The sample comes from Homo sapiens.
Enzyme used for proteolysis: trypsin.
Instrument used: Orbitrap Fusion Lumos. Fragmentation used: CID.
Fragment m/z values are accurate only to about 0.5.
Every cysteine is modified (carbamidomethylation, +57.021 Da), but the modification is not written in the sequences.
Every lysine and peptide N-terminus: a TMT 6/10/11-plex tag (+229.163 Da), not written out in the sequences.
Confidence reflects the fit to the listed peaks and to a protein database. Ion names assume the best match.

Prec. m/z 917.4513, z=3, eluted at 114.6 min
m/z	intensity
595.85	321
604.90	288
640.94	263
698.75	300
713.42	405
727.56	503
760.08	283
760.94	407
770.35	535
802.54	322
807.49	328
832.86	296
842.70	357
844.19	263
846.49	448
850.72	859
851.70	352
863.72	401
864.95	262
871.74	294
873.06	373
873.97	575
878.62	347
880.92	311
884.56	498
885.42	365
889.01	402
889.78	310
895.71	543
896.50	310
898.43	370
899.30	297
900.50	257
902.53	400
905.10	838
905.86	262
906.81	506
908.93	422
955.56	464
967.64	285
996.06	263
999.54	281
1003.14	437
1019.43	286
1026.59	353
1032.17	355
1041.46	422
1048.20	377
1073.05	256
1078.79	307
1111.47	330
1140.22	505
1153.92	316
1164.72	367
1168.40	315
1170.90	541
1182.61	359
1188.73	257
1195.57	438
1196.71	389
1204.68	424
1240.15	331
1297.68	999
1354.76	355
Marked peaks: b10 1297.68, b23++ 1140.22, y17++ 727.56, y11 955.56, b24++ 1204.68, y7 713.42, b21++ 1048.20, y10 or b16++ 898.43, b11 1354.76, y12 1026.59, b25++ 1240.15, y24++ 1078.79, y16++ 698.75, b20++ 1019.43, b6 967.64
Top candidate: SMFLQMGTTAGPSGEAGGGAGLAEAPR, 90%
PTMs: only the fixed ones
Calculated monoisotopic mass: 2749.3366 Da
Mass error: -1.7 ppm
Share of listed intensity explained: 25%
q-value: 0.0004
Protein match: Neurabin-2 (PPP1R9B, Q96SB3)
Protein's organism: Homo sapiens
Precursor neutral mass: 2749.332 Da
Order not fixed by the main ion series: S1-F3, L4-M6, G7-A10, P12-E15, G17-A20, L22-A23, P26-R27